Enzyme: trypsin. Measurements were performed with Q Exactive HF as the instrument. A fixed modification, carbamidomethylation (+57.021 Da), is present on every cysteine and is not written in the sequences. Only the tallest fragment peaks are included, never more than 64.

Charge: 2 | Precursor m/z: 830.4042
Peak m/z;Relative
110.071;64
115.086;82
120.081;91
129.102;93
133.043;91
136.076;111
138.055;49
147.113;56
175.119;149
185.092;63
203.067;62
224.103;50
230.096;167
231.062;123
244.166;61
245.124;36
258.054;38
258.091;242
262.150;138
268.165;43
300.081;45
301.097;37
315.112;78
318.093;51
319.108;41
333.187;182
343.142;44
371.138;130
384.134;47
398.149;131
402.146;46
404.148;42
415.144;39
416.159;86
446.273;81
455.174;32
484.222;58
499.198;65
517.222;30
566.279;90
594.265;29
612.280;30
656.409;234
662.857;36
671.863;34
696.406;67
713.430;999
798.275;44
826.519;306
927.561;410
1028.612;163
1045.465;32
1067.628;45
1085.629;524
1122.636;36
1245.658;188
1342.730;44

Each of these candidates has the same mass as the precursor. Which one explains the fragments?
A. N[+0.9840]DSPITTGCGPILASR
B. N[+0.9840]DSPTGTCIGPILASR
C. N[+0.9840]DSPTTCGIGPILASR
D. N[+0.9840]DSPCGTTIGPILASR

Option D: N[+0.9840]DSPCGTTIGPILASR. b and y ion matches: 12 for A, 13 for B, 13 for C and 16 for D.

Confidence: high
Interpreted peaks:
175.119: y1+
262.150: y2+
333.187: y3+
446.273: y4+
656.409: y6+
713.430: y7+
826.519: y8+
927.561: y9+
1028.612: y10+
1085.629: y11+
1245.658: y12+
1342.730: y13+
671.863: y13++
231.062: b2+
318.093: b3+
415.144: b4+
245.124: y2-NH3+
696.406: y7-NH3+
1067.628: y11-H2O+
662.857: y13-H2O++
300.081: b3-H2O+
203.067: a2+
185.092: internal SP
230.096: internal PC-CO
258.091: internal PC
268.165: internal IGP
301.097: internal CGT-H2O
315.112: internal PCG
319.108: internal CGT
402.146: internal SPCG
416.159: internal PCGT
133.043: immonium C(cam)